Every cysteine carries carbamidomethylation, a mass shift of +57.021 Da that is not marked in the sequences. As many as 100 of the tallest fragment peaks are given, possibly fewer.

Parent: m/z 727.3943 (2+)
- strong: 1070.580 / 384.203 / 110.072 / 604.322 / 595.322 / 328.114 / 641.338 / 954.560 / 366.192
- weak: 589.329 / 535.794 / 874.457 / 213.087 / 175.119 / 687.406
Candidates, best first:
- FVHPVVADALTER, very likely, 90%
Formula: C66H104N18O19
Monoisotopic mass: 1452.7725 Da
Precursor error: +1.1 ppm
Explained intensity: 82%
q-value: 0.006
Protein match: Phosphopantetheine adenylyltransferase (coaD, Q88CQ7)
Precursor neutral mass: 1452.774 Da
Residues whose order the peaks leave open: F1-V2, P4-V5, V6-D8, A9-E12
Labelled peaks: immonium H at 110.072, y1 at 175.119, b3-H2O at 366.192, b3 at 384.203, y10²⁺ at 535.794, y5 at 589.329, y11-H2O²⁺ at 595.322, y11²⁺ at 604.322, y8 at 874.457, y10 at 1070.580

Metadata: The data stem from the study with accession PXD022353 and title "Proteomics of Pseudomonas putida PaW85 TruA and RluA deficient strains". Derived from Pseudomonas putida KT2440. The digesting enzyme was trypsin. Which instrument? LTQ Orbitrap XL.